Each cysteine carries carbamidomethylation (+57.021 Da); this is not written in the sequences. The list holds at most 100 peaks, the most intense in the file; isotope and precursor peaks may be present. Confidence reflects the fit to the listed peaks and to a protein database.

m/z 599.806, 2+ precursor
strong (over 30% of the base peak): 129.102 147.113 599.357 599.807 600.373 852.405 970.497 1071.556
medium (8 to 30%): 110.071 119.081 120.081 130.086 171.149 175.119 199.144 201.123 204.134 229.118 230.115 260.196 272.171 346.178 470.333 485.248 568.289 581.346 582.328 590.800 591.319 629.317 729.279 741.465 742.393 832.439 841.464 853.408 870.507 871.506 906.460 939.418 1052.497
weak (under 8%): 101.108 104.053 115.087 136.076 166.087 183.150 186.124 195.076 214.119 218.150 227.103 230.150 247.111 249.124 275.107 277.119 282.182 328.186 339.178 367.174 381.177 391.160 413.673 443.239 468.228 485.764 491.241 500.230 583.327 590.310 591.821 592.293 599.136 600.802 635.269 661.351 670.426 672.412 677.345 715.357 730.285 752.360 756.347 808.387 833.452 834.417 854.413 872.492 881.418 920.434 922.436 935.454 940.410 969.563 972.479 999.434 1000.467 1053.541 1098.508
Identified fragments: 101.108 [imm K], 104.053 [imm M], 110.071 [imm H], 129.102 [y1-H2O+], 130.086 [y1-NH3+], 147.113 [y1+], 230.115 [b3+], 260.196 [y2+], 339.178 [a4+], 367.174 [b4+], 413.673 [b8++], 470.333 [y4+], 485.248 [y8++], 590.800 [parent-H2O++], 599.807 [parent++], 672.412 [y6+], 729.279 [b7+], 730.285 [b7+ M+1], 832.439 [y7+], 939.418 [b9+], 1052.497 [b10+]
Best candidate: AGTHCAMPLLK (confidence 99%)
Modified residues: only the fixed ones | Molecular formula: C51H87N15O14S2 | Calculated mass: 1197.5998 Da | Share of listed intensity explained: 28% | Bond coverage: 7 of 10 | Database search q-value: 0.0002
Probably co-isolated: KTEVIWNGPR, charge 2, m/z 600.33; its peaks: 175.119 [y1+], 230.150 [b2+], 272.171 [y2+], 443.239 [y4+], 629.317 [y5+], 742.393 [y6+], 841.464 [y7+], 1071.556 [y9+]

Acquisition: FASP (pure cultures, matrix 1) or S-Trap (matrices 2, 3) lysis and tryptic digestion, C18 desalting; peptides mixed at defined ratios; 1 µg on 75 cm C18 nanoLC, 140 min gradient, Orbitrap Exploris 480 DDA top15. The proteins were cleaved with trypsin. Instrument = Orbitrap Exploris 480; fragmentation = HCD.